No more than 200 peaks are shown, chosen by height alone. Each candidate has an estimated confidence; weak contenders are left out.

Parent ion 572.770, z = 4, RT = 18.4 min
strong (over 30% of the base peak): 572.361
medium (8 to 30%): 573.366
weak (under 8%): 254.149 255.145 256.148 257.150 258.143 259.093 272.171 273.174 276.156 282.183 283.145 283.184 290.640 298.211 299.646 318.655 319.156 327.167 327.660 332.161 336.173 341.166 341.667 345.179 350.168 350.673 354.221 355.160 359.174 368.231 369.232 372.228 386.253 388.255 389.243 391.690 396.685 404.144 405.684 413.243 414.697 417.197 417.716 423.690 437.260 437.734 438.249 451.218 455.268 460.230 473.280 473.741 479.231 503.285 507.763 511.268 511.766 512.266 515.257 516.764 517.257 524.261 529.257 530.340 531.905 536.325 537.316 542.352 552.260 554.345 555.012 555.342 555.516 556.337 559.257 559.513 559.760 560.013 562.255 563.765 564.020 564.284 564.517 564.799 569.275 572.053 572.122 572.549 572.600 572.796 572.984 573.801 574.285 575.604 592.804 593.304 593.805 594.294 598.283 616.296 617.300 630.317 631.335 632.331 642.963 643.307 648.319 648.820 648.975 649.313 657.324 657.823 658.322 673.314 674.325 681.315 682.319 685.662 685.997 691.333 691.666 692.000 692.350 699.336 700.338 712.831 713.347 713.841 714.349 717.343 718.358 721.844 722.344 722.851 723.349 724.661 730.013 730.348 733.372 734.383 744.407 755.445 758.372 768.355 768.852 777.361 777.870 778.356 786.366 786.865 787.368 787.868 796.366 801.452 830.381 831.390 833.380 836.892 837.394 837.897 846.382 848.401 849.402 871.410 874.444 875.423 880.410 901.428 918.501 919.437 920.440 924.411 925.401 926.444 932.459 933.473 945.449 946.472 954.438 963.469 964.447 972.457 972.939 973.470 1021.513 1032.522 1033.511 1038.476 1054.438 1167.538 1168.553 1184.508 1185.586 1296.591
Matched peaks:
- y2 +EK, 276.156
- y3 +I, 389.243
- y7²⁺, 437.734
- y8²⁺ +F, 511.268
- y9²⁺ +Y, 592.804
- y10²⁺ +E, 657.324
- y11²⁺ +E, 721.844
- y12²⁺ +E, 786.366
- y13²⁺ +T, 836.892
- y14²⁺ +S, 880.410
- y16²⁺ +PS, 972.457
- y17³⁺ +K, 691.333
- b3 +TDK, 345.179
- b5 +PS, 529.257
- b6 +S, 616.296
- b7 +T, 717.343
- b7²⁺, 359.174
- b8 +E, 846.382
- b8²⁺, 423.690
- y2-H2O, 258.143
- y10-H2O²⁺, 648.319
- y11-H2O²⁺, 712.831
- y12-H2O²⁺, 777.361
- y14-H2O²⁺, 871.410
- b3-H2O, 327.167
- b6-H2O, 598.283
- b6-H2O²⁺, 299.646
- b7-H2O, 699.336
- b7-H2O²⁺, 350.168
- b8-H2O²⁺, 414.697
- b7-H2O²⁺ 13C, 350.673
- y8²⁺ 13C, 511.766
- y8²⁺ 13C2, 512.266
- y9²⁺ 13C, 593.304
- y9²⁺ 13C2, 593.805
- b6 13C, 617.300
- y10-H2O²⁺ 13C, 648.820
- y10²⁺ 13C, 657.823
- y10²⁺ 13C2, 658.322
- y17³⁺ 13C, 691.666
- y17³⁺ 13C2, 692.000
- b7-H2O 13C, 700.338
- y11²⁺ 13C, 722.344
- y11²⁺ 13C2, 722.851
- y11²⁺ 13C3, 723.349
- y12²⁺ 13C, 786.865
- y12²⁺ 13C2, 787.368
- y12²⁺ 13C3, 787.868
- y13²⁺ 13C, 837.394
- y13²⁺ 13C2, 837.897
Best match: TDKPSSTEEEYFAREEIEK
Confidence: secure, 99%
Runners-up: n/a
PTMs: none; Monoisotopic mass: 2287.0492 Da
Likely also present: LLADTEDGLAK [z=2] - b3 298.211, y4 388.255, b4 413.243, y5 503.285, y6 632.331, y7 733.372, y8 848.401, y9 919.437, y10 1032.522

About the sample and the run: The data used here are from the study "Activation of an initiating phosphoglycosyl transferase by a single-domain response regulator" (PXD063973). The biological material was derived from Myxococcus xanthus DK 1622. The study asks how the phosphorylated single-domain response regulator EpsW activates exopolysaccharide biosynthesis in Myxococcus xanthus. It compares whole-cell proteomes of an epsW deletion mutant and wild type, and uses MiniTurbo proximity labelling (mTurbo-EpsW versus an sfGFP-mTurbo control) in wild type, difE and difD difG mutant backgrounds to find EpsW interaction partners. Digestion protease: trypsin. Which instrument and fragmentation? Orbitrap Exploris 480 and HCD.